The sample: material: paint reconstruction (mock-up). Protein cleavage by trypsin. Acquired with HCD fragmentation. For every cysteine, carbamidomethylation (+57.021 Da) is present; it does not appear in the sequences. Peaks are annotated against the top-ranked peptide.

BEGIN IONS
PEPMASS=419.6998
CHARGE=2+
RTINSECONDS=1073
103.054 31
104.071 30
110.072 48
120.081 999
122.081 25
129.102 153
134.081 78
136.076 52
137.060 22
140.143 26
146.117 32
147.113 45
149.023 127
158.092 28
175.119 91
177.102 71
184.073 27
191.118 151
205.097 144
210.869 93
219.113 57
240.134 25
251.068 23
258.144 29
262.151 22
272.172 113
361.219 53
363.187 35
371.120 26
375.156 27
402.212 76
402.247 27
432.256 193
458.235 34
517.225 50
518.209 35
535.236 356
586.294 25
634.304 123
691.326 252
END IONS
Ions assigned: y1 147.113, y3 363.187, y5 535.236, y6 634.304, y7 691.326, b2 205.097, y1-H2O 129.102, y2-H2O 258.144, y5-H2O 517.225, y5-NH3 518.209, a2 177.102, immonium F 120.081
Candidate peptides:
1. FGVN(+0.98)GSEK (95%)
PTMs: deamidation on N4
Formula: C36H55N9O14
Mass error: -2.1 ppm
Matched intensity: 59%
Cleavages seen: 5 of 7
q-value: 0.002
Observed mass: 837.385 Da
Order taken from the database: N4-G5, S6-E7